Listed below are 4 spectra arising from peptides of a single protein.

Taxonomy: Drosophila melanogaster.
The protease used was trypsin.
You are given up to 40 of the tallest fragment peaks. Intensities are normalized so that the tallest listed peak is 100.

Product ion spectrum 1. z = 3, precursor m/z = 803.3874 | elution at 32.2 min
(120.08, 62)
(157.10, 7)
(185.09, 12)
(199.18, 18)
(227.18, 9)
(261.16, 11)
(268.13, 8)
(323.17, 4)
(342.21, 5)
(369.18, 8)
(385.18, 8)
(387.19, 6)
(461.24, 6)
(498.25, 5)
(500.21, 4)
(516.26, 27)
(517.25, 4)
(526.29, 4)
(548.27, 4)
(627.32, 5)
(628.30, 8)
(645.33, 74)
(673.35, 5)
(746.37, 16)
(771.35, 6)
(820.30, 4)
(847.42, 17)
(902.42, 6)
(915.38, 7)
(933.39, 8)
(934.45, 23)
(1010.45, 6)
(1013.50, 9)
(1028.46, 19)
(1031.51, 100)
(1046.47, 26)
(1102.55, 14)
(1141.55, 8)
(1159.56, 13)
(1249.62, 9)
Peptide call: IIDTTEGGDSGIFAPSTTPSAENK (prob. 0.99)
Peak annotations:
mz,ion
120.08,Imm-F
157.10,internal-PS-28
185.09,internal-PS
199.18,a2
227.18,b2
261.16,y2
323.17,y6^2+
342.21,b3
385.18,internal-PSAE
387.19,internal-PSTT
461.24,y4
516.26,y10^2+
526.29,b5-18
548.27,y5
627.32,y6-18
628.30,y6-17
645.33,y6
673.35,b6
746.37,y7
847.42,y8
902.42,b9
934.45,y9
1013.50,y10-18
1028.46,b11-18
1031.51,y10
1046.47,b11
1102.55,y11
1141.55,b12-18
1159.56,b12
1249.62,y12

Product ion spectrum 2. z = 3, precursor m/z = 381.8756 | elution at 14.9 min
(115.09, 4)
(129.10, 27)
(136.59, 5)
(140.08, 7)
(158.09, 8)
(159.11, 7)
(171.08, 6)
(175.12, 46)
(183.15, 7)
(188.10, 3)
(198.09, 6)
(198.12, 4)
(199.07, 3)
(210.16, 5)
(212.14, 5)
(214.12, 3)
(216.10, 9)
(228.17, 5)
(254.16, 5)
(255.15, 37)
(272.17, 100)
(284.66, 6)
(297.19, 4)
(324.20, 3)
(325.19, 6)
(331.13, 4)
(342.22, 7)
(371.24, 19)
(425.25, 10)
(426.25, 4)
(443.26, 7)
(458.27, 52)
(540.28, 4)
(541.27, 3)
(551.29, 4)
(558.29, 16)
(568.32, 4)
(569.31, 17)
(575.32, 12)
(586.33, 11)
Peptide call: KVNTDQSVPR (prob. 0.99)
Peak annotations:
mz,ion
136.59,y2^2+
158.09,y1-17
175.12,y1
188.10,internal-NT-28
198.09,internal-NT-18
210.16,b2-18
214.12,internal-VN
216.10,internal-NT
228.17,b2
254.16,y2-18
255.15,y2-17
272.17,y2
284.66,y5-18^2+
324.20,b3-18
325.19,b3-17
331.13,internal-NTD
342.22,b3
371.24,y3
425.25,b4-18
443.26,b4
458.27,y4
540.28,b5-18
541.27,b5-17
558.29,b5
568.32,y5-18
569.31,y5-17
586.33,y5

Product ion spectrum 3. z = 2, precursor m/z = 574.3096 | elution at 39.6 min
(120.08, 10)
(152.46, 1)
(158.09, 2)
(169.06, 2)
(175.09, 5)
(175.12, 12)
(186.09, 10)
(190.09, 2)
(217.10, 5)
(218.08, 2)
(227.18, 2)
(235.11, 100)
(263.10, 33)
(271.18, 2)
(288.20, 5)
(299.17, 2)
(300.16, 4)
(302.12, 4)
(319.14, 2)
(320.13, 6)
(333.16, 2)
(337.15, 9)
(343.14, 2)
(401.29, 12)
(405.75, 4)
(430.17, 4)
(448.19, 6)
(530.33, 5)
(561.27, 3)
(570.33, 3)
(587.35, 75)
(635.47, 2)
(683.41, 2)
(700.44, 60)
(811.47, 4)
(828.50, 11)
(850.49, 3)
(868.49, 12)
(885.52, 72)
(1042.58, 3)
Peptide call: DFGQLGELLR (prob. 0.99)
Peak annotations:
mz,ion
120.08,Imm-F
158.09,y1-17
175.12,y1
186.09,internal-GQ
227.18,internal-LL
235.11,a2
263.10,b2
271.18,y2-17
288.20,y2
299.17,internal-GQL
300.16,internal-LGE
302.12,b3-18
320.13,b3
333.16,internal-FGQ
401.29,y3
405.75,y7-18^2+
430.17,b4-18
448.19,b4
530.33,y4
561.27,b5
570.33,y5-17
587.35,y5
683.41,y6-17
700.44,y6
811.47,y7-17
828.50,y7
868.49,y8-17
885.52,y8

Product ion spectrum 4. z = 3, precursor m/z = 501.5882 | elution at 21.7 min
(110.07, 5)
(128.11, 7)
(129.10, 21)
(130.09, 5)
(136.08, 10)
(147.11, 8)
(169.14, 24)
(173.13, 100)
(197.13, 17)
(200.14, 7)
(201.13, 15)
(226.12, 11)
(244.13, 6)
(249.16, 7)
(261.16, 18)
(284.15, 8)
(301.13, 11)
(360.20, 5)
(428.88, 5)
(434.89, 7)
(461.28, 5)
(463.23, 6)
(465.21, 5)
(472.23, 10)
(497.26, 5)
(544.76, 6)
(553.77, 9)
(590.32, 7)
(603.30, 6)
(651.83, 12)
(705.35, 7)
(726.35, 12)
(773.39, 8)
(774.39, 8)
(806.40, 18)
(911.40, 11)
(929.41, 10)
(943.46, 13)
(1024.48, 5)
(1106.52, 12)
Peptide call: TVPVYHTDESINK (prob. 0.99)
Peak annotations:
mz,ion
110.07,Imm-H
129.10,y1-18
130.09,y1-17
136.08,Imm-Y
147.11,y1
169.14,internal-VP-28
173.13,a2
197.13,internal-VP
201.13,b2
244.13,y2-17
261.16,y2
301.13,internal-YH
360.20,internal-PVY
434.89,y11^3+
461.28,y4
463.23,y8-18^2+
472.23,y8^2+
497.26,internal-PVYH
544.76,y9-18^2+
553.77,y9^2+
590.32,y5
603.30,y10^2+
651.83,y11^2+
705.35,y6
806.40,y7
943.46,y8
1024.48,b9-18
1106.52,y9

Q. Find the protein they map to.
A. Protein ref(2)P (ref(2)P, P14199).

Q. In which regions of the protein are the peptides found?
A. KVNTDQSVPR (289-298), IIDTTEGGDSGIFAPSTTPSAENK (347-370), DFGQLGELLR (486-495), TVPVYHTDESINK (545-557).

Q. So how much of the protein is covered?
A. Covered: 57 of 599 residues = 10%.